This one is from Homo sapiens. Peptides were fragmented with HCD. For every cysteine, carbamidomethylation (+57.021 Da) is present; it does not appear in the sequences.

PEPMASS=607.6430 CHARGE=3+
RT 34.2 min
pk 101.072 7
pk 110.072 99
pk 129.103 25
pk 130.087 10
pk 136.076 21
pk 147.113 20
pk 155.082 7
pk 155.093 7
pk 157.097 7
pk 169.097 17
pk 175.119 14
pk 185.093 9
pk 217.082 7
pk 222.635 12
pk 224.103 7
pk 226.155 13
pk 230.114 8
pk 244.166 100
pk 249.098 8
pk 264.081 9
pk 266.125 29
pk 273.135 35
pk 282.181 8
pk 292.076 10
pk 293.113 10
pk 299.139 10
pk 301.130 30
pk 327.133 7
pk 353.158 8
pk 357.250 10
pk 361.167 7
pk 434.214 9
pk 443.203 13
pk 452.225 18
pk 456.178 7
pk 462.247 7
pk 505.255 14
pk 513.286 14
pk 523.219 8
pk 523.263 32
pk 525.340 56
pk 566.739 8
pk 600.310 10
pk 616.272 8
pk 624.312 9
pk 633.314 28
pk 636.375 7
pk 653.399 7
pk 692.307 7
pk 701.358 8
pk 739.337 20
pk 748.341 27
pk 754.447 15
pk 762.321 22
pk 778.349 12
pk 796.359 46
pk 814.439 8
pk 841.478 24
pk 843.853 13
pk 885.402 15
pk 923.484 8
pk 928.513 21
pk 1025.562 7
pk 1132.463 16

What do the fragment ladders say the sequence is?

Since the precursor at m/z 607.6430 has charge 3+, its neutral mass is 1819.907 Da.

y ladder as read from the C-terminus, with water plus a proton (19.018) as the base:
y1 147.113: +128.095 = K
y2 244.166: +97.053 = P
y3 357.250: +113.084 = L/I
y5 525.340: +168.090 = a gap that could be A + P
y6 653.399: +128.059 = Q
y7 754.447: +101.048 = T
y8 841.478: +87.031 = S
y9 928.513: +87.035 = S
y10 1025.562: +97.049 = P
Interval from the last y ion to the full peptide (MH+): 795.35 = an open gap

The b ions, taken from the N-terminus, build up from a proton (1.007):
b2 266.125: +265.118 = a gap that could be H + Q
b3 353.158: +87.033 = S
b4 452.225: +99.067 = V
b5 523.263: +71.038 = A
b6 624.312: +101.049 = T
b7 739.337: +115.025 = D
b8 796.359: +57.022 = G

From these steps alone: <gap 265.118>SVATDGPSSTQ<gap 168.090>LPK. I and L are not distinguished.

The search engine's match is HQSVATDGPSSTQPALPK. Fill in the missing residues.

The gap of 265.118 is HQ, calculated 265.117.
The gap of 168.090 is PA, calculated 168.090.
Calculated mass 1819.906 Da; observed 1819.907 Da.

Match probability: 0.99
Explained peaks: 101.072 Q immonium; 110.072 H immonium; 129.103 y1-H2O; 130.087 y1-NH3; 147.113 y1; 155.082 internal GP; 157.097 internal PS-CO; 169.097 internal PA; 185.093 internal PS; 217.082 internal TD; 226.155 y2-H2O; 230.114 internal TQ; 244.166 y2; 249.098 b2-NH3; 266.125 b2; 282.181 internal PAL; 353.158 b3; 357.250 y3; 361.167 b7-H2O 2+; 434.214 b4-H2O; 452.225 b4; 505.255 b5-H2O; 513.286 y10 2+; 523.263 b5; 525.340 y5; 624.312 b6; 636.375 y6-NH3; 653.399 y6; 739.337 b7; 754.447 y7; 778.349 b8-H2O; 796.359 b8; 841.478 y8; 928.513 y9; 1025.562 y10